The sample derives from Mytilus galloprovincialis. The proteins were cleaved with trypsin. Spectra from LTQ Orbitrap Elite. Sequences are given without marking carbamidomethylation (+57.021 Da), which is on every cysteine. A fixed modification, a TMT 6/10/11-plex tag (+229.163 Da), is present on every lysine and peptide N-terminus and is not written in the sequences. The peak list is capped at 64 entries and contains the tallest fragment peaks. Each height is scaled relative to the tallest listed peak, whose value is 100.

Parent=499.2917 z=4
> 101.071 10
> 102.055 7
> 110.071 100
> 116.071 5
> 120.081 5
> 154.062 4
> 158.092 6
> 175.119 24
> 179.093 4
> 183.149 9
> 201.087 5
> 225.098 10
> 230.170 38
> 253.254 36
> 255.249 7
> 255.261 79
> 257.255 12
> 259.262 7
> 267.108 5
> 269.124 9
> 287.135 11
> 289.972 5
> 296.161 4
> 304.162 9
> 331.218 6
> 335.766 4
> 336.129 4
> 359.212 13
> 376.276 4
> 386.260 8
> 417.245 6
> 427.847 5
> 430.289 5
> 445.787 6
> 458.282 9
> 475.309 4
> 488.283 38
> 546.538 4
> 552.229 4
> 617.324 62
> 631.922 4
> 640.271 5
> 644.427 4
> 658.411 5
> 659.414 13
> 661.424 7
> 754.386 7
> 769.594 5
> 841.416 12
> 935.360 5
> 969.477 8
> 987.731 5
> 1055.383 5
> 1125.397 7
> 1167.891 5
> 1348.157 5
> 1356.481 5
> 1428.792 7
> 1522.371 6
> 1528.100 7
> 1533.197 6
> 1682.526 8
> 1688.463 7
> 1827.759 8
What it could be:
1. EVKPIQSHEAIER | 99%
Formula: C82[13C]8H150N22[15N]2O26
Backbone bonds with an ion: 10 of 12
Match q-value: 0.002
Protein: Collagen, type II, alpha (MGAL_10B034337, A0A8B6FD83)
Location: 83-95
Neutral mass: 1993.138 Da
Fragment assignments:
101.071 → immonium Q
102.055 → immonium E
110.071 → immonium H
158.092 → y1-NH3
175.119 → y1
201.087 → internal EA
225.098 → internal SH
230.170 → intact tag
267.108 → internal HE
287.135 → y2-NH3
304.162 → y2
331.218 → a1
359.212 → b1
417.245 → y3
430.289 → a2
458.282 → b2
488.283 → y4
617.324 → y5
754.386 → y6
841.416 → y7
969.477 → y8